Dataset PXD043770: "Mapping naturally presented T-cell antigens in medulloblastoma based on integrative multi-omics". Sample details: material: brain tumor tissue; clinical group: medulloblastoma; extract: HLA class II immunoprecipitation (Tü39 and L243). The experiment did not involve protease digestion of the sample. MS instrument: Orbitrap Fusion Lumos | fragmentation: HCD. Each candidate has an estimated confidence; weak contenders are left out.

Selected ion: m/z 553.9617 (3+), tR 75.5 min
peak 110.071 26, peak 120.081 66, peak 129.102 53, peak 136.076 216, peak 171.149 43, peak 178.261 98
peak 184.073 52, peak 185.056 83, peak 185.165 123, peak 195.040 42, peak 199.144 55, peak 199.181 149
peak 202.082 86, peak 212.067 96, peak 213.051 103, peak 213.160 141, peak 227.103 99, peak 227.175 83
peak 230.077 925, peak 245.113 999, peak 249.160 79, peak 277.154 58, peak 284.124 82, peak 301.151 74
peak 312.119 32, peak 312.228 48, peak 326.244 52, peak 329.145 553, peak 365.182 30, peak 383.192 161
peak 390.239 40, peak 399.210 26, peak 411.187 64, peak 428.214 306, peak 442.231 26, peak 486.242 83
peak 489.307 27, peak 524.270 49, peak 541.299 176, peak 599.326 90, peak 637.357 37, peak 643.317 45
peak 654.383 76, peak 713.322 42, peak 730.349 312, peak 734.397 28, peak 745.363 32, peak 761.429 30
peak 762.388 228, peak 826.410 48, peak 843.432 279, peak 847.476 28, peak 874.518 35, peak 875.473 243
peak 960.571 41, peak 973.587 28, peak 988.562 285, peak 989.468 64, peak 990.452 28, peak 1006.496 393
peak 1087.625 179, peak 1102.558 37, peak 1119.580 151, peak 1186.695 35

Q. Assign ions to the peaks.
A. 245.11 [y2+ +PE], 643.32 [y6+], 730.35 [y7+ +S], 843.43 [y8+ +L], 1006.50 [y9+ +Y], 1119.58 [y10+ +I], 230.08 [b2+ +DN], 329.15 [b3+ +V], 428.21 [b4+ +V], 541.30 [b5+ +I], 654.38 [b6+ +I], 227.10 [y2-H2O+], 713.32 [y7-NH3+], 826.41 [y8-NH3+], 989.47 [y9-NH3+], 1102.56 [y10-NH3+], 212.07 [b2-H2O+], 213.05 [b2-NH3+], 312.12 [b3-NH3+], 411.19 [b4-NH3+], 524.27 [b5-NH3+], 637.36 [b6-NH3+], 202.08 [a2+], 301.15 [a3+], 171.15 [internal VV-CO], 185.17 [internal VI-CO], 199.14 [internal VV], 199.18 [internal II-CO], 213.16 [internal VI], 227.18 [internal II], 249.16 [internal IY-CO], 277.15 [internal IY], 312.23 [internal VVI], 326.24 [internal VII], 390.24 [internal IIY], 399.21 [internal RAGN], 489.31 [internal VIIY], 136.08 [imm Y]

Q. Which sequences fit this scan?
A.
1. DNVVIIYLSRAGNPE	99%